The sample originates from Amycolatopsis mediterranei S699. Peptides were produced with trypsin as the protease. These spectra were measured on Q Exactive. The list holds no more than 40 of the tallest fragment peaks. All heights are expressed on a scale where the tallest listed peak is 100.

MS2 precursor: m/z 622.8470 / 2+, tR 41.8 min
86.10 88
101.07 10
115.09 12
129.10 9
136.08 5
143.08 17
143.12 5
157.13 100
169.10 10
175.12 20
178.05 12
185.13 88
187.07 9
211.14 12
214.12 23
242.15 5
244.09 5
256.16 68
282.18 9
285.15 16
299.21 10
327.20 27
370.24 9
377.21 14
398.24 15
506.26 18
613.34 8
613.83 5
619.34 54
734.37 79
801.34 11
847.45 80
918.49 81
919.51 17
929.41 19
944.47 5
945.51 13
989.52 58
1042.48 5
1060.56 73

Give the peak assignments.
{"y1": 175.12, "y3": 377.21, "y4": 506.26, "y5": 619.34, "y6": 734.37, "y7": 847.45, "y8": 918.49, "y9": 989.52, "y10": 1060.56, "b2": 185.13, "b3": 256.16, "b4": 327.20, "b5": 398.24, "a2": 157.13, "a4": 299.21, "a5": 370.24, "internal AA-28": 115.09, "internal AA": 143.08, "internal AAA": 214.12, "Imm-L/I": 86.10}

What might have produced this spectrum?
ALAAALDLETTR
Assignment confidence: 99%